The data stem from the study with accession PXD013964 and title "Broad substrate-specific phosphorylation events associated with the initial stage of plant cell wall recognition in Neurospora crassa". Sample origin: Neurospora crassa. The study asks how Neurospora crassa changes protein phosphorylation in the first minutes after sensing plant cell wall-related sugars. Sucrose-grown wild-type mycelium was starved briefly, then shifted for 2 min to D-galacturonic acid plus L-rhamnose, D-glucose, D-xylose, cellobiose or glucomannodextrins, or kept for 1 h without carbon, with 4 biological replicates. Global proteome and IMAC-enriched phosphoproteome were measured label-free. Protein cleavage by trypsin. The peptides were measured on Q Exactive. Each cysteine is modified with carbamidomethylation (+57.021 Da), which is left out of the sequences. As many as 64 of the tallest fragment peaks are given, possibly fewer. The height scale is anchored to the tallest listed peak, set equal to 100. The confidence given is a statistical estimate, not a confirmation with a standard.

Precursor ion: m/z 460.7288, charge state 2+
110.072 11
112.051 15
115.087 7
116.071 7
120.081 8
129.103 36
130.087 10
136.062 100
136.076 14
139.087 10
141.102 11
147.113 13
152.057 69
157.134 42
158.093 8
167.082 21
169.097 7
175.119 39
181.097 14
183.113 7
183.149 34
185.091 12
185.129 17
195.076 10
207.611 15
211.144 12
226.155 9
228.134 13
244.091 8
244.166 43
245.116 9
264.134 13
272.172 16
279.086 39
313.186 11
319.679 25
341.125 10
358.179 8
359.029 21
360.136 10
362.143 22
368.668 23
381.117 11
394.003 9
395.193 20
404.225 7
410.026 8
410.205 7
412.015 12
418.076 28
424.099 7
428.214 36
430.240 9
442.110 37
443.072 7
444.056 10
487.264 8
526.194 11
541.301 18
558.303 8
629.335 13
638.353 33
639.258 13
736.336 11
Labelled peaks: 129.103: y1-H2O | 130.087: y1-NH3 | 147.113: y1 | 157.134: a2 | 185.129: b2 | 226.155: y2-H2O | 244.166: y2 | 313.186: y3-H3PO4 | 319.679: y6-H3PO4 2+ | 368.668: y6 2+ | 428.214: y4-H3PO4 | 526.194: y4 | 541.301: y5-H3PO4 | 638.353: y6-H3PO4 | 736.336: y6
Possible sequences:
  IAPIDS[+79.9663]PK [confident]
Modified residues: phosphorylation on S6; Calculated monoisotopic mass: 919.4416 Da; Mass error: +1.6 ppm; Matched intensity: 29%; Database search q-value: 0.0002; Neutral mass: 919.443 Da; Order taken from the database: I1-A2, P3-I4, D5-S6